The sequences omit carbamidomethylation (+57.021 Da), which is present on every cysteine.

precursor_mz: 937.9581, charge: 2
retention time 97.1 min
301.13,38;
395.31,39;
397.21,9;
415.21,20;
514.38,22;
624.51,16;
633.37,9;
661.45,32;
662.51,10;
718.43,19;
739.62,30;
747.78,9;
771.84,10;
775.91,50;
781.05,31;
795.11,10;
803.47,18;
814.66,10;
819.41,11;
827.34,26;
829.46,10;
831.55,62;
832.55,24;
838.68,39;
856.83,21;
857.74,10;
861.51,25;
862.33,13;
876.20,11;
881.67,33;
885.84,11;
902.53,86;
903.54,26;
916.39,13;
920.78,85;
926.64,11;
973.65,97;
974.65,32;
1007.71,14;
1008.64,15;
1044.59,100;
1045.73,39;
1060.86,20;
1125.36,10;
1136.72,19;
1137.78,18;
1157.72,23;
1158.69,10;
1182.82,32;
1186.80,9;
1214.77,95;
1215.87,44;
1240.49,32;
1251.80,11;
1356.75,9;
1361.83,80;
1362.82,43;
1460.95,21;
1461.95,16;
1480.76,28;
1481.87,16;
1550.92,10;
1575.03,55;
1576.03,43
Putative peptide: YHNVFGIAAYDNDPLR(+10.01) [almost certain]
PTMs: a heavy SILAC label on R16; Formula: C79[13C]6H121N19[15N]4O25; Calculated mass: 1873.8987 Da; Matched intensity: 67%; Cleavages seen: 11 of 15
Annotated peaks: y9 (1044.59), y8 or b9 (973.65), y11 (1214.77), y7 (902.53), y12 (1361.83), b7 (831.55), y14 (1575.03), y11 iso1 (1215.87), y12 iso1 (1362.82), y14 iso1 (1576.03), y9 iso1 (1045.73), y3 (395.31), b2 (301.13), b5 (661.45), y6 (739.62), b13 (1480.76), y7 iso1 (903.54), b7 iso1 (832.55), y10 (1157.72), b4 (514.38), y15^2 (856.83), y13 (1460.95), b3 (415.21), b10 (1136.72), b6 (718.43), a7 (803.47), y13 iso1 (1461.95), y5 (624.51), b13 iso1 (1481.87), b11 (1251.80), b5 iso1 (662.51), y10 iso1 (1158.69), b7-NH3 (814.66), b3-H2O (397.21), a5 (633.37)

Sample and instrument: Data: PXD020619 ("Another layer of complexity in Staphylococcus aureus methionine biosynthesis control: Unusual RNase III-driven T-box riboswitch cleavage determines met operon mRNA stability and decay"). Organism(s): Staphylococcus aureus subsp. aureus str. Newman. Proteolytic enzyme: trypsin. The method of fragmentation was CID. Fragments were measured at unit resolution, so match them within 0.5 m/z.